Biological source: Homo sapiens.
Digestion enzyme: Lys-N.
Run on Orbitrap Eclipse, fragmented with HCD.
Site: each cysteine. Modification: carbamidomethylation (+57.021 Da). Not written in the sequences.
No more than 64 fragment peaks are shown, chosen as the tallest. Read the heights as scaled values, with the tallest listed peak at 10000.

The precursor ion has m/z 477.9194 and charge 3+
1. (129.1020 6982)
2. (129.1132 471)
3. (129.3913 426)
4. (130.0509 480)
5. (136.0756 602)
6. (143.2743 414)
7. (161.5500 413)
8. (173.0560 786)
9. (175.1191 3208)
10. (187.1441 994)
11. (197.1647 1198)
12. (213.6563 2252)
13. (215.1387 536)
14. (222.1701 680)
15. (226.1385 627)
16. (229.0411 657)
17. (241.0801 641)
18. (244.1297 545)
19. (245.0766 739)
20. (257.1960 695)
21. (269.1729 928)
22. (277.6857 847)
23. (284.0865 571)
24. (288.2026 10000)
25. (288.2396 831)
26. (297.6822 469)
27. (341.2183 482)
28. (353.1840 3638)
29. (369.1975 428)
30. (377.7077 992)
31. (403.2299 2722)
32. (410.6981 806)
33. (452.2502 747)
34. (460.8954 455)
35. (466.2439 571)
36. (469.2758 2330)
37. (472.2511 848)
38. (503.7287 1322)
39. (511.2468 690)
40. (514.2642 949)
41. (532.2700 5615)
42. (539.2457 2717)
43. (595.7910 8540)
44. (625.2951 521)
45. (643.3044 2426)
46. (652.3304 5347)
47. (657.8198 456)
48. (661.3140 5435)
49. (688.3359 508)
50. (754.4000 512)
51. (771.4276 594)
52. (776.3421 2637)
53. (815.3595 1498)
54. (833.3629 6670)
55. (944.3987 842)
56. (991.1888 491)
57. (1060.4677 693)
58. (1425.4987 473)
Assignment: KKTIQGDEEDLR
Probability correct: 99%
Other contenders: none
Intensity explained: 61%
Bond coverage: 9 of 11
Source protein: Alpha-soluble NSF attachment protein (NAPA, P54920)
Residues: 284-295
Residues the ladder does not order: T3-Q5
Annotation: y1 at 175.1191; y2 at 288.2026; y3 at 403.2299; y4 at 532.2700; y5 at 661.3140; y6 at 776.3421; y7 at 833.3629; y11++ at 652.3304; b2 at 257.1960; b2++ at 129.1020; b7 at 771.4276; y4-H2O at 514.2642; y5-H2O at 643.3044; y7-H2O at 815.3595; y8-NH3 at 944.3987; b3-NH3 at 341.2183; b7-NH3++ at 377.7077; int GD at 173.0560; int TI-CO at 187.1441; int TI at 215.1387; int DE at 245.0766; imm(R) at 129.1132